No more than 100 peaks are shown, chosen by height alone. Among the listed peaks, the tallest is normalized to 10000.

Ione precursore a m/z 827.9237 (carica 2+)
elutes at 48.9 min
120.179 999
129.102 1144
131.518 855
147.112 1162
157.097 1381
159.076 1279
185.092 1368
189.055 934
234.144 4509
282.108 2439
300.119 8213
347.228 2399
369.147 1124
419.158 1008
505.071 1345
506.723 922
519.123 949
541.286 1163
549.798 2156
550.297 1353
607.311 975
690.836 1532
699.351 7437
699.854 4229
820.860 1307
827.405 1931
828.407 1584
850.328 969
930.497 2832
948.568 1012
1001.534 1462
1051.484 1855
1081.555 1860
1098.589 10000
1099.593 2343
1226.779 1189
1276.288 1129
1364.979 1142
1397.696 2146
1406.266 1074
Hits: {"TGVPSDPANNNGALISK": "confident"}
Formula: C69H115N21O26
Calculated mass: 1653.8322 Da
Precursor mass error: +0.4 ppm
Matched intensity: 75%
Bond coverage: 9 of 16
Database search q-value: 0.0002
Protein match: 2-aminomuconic semialdehyde dehydrogenase (ALDH8A1, A0A671W9X5)
Species: Sparus aurata
Stretches of unproven order: T1-G2, P4-S5, N9-L14
Peak labels: 129.102 = y1-H2O, 147.112 = y1, 157.097 = internal GV, 159.076 = b2, 185.092 = internal PS, 234.144 = y2, 282.108 = internal PSD-H2O, 300.119 = internal PSD, 347.228 = y3, 541.286 = y11-NH3^2, 549.798 = y11^2, 550.297 = y11^2+i, 607.311 = y12^2, 690.836 = y14-NH3^2, 699.351 = y14^2, 699.854 = y14^2+i, 930.497 = y9, 1001.534 = y10, 1081.555 = y11-NH3, 1098.589 = y11, 1099.593 = y11+i, 1397.696 = y14

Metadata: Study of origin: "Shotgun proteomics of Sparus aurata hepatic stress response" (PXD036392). Sample origin: Sparus aurata. Recorded for this sample: material: liver; trial: net handling; time: 45 days. Digestion of the proteins employed trypsin. Spectrometer: Q Exactive.